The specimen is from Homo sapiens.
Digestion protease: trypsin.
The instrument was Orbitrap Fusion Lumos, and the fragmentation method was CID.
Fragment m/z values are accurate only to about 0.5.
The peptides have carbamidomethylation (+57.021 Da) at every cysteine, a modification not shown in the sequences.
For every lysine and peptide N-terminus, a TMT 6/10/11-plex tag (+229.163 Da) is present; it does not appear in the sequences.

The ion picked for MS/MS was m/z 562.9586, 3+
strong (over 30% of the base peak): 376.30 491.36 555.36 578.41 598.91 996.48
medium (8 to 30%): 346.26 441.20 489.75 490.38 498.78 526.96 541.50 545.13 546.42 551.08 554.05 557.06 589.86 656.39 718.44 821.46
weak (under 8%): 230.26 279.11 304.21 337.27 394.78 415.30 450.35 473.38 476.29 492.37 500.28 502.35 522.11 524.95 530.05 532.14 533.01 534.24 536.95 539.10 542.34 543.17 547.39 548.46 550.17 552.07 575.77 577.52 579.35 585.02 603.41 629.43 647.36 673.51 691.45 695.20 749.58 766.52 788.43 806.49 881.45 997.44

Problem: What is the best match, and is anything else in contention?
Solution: NASTDYDLSDK
Certainty: 99%
Runners-up: nothing close

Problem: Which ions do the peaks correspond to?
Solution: {"346.26": "y4++", "376.30": "y1", "415.30": "b2", "441.20": "b6++", "473.38": "y2-H2O", "489.75": "b7-H2O++", "491.36": "y2", "492.37": "y2 iso1", "498.78": "b7++", "502.35": "b3", "546.42": "b8-H2O++", "555.36": "b8++", "557.06": "precursor-H2O+++", "578.41": "y3", "579.35": "y3 iso1", "589.86": "b9-H2O++", "598.91": "b9++", "603.41": "b4", "656.39": "b10++", "673.51": "y4-H2O", "691.45": "y4", "718.44": "b5", "788.43": "y5-H2O", "806.49": "y5", "881.45": "b6", "996.48": "b7", "997.44": "b7 iso1"}

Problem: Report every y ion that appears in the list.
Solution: y1, y2, y3, y4 and y5.

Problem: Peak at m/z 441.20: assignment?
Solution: m/z 441.20 is b6++: the first 6 residues (NASTDY), charge 2+.